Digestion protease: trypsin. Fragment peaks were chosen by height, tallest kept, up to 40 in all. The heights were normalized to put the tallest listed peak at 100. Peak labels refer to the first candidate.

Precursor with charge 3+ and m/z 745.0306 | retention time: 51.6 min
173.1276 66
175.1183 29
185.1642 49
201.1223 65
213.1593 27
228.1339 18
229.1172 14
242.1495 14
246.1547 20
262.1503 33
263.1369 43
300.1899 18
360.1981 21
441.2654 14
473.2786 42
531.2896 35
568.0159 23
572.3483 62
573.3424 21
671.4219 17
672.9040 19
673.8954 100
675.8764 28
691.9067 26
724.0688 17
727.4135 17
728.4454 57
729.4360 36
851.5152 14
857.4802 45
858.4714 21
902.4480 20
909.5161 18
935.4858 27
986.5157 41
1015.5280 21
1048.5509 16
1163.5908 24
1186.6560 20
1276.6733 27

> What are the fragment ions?
- y1 +R, 175.12
- y2 +A, 246.15
- y3 +N, 360.20
- y4 +I, 473.28
- y5 +V, 572.35
- y6 +V, 671.42
- y7 +G, 728.45
- y8 +E, 857.48
- y9 +E, 986.52
- b2 +SI, 201.12
- b3 +V, 300.19
- a2, 173.13
- internal IV-CO, 185.16
- internal IV, 213.16
- internal IN, 228.13

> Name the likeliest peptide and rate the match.
#1 SIVSSAEEDESLEEGVVINAR - 99%

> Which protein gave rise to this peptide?
Chromosome 1 open reading frame 56 (C1orf56, M3XYE9, Mustela putorius), residues 95 to 115; it is shared, with other genes numbering 1.

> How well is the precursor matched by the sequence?
The error is -2.6 ppm relative to the theoretical m/z of 745.0325.

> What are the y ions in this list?
y1, y2, y3, y4, y5, y6, y7, y8 and y9.

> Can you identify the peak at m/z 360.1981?
The ion observed at m/z 360.1981 is y3. It represents the last 3 residues (NAR), charge 1+.